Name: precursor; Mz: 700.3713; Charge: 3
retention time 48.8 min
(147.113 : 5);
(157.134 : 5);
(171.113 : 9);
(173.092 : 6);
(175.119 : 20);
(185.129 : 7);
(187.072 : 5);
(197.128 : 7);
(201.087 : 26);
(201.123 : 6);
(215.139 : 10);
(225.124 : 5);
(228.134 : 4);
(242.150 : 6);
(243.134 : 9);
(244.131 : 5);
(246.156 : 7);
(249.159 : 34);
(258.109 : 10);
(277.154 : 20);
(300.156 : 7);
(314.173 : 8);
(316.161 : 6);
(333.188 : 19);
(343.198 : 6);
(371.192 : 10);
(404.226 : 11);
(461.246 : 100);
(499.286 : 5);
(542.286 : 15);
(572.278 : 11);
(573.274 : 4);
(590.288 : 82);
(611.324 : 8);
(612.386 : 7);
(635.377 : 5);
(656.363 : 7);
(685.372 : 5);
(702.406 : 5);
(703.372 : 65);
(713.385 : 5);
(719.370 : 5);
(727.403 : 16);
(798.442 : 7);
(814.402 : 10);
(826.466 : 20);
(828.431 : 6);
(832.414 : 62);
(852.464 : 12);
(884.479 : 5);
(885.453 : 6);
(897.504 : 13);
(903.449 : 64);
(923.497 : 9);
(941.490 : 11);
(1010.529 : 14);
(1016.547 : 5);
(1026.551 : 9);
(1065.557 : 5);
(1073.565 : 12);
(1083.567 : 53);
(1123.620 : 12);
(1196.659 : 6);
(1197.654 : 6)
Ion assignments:
ion	m/z
internal-AL-CO	157.13
internal-VA	171.11
internal-AE-CO	173.09
y1	175.12
internal-AL	185.13
internal-EG	187.07
internal-AE	201.09
internal-EL-CO	215.14
internal-EL-H2O	225.12
internal-GLA	242.15
internal-EL	243.13
internal-DK	244.13
y2	246.16
internal-AEG	258.11
internal-ALD	300.16
internal-LAE	314.17
a4	343.20
b4	371.19
y4	404.23
y5	461.25
b5	499.29
b11++	542.29
y6-H2O	572.28
y6	590.29
y7	703.37
b7	727.40
y8-H2O	814.40
b8	826.47
y8	832.41
b9	897.50
y9	903.45
b10	1026.55
b11-H2O	1065.56
y11	1073.57
b11	1083.57
b12	1196.66
b12 isotope	1197.65
Peptide: AALDKLDVAEGLAELEGSAAR
Chance of being right: 98%
Modifications: none; Calculated mass: 2098.0906 Da; Precursor error: +0.7 ppm; Bond coverage: 15 of 20

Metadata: Proteolysis: trypsin. The spectra were recorded on Q Exactive.